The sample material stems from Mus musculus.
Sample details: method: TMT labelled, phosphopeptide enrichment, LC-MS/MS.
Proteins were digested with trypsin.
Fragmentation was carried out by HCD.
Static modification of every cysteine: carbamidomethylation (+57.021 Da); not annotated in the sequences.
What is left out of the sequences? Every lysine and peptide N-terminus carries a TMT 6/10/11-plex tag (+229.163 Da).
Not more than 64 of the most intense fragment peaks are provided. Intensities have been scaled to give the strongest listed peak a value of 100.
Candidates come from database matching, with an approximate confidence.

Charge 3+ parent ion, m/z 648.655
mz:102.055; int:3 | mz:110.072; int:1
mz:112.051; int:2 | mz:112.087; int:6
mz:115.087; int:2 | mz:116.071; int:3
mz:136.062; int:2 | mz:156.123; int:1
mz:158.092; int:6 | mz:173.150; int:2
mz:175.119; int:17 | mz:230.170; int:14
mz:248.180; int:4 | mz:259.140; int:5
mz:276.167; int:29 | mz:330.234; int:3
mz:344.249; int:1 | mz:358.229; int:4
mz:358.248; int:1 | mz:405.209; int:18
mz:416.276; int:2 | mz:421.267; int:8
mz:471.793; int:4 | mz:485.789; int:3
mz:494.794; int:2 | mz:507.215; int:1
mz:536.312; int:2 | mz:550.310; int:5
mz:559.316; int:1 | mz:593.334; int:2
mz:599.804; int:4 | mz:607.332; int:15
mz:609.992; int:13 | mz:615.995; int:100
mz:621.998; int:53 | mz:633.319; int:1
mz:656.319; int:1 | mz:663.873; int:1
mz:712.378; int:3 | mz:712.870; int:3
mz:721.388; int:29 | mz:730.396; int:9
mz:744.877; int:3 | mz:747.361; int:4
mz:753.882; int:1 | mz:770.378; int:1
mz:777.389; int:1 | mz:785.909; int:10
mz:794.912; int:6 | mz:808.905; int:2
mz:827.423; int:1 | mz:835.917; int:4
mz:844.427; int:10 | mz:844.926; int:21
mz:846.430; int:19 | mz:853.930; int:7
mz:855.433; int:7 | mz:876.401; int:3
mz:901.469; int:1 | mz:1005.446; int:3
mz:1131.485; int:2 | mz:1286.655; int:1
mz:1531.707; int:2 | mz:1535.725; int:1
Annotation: y1+ (175.119); y2+ (276.167); y3+ (405.209); y5+ (633.319); y6+ (747.361); y7+ (876.401); y8+ (1005.446); b1+ (358.229); b2++ (358.248); b7++ (656.319); b8++ (712.870); b9++ (770.378); y1-NH3+ (158.092); y2-NH3+ (259.140); y10-H3PO4+ (1131.485); y11-H3PO4++ (744.877); b4-H3PO4++ (421.267); b5-H3PO4++ (485.789); b6-H3PO4++ (550.310); b7-H3PO4++ (607.332); b8-H3PO4++ (663.873); b9-H3PO4++ (721.388); b10-H3PO4++ (785.909); a1+ (330.234); precursor-H3PO4+++ (615.995); imm E (102.055); imm R-NH3 (112.087); whole tag (230.170)
First choice: QKGS(+79.97)EENLDETR
Conf.: 99%
Next best: n/a
Bonds covered: 10 of 11
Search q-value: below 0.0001
Source protein: Alpha-adducin (Add1, Q9QYC0)
Measured neutral mass: 1942.943 Da
Stretches of unproven order: G3-S4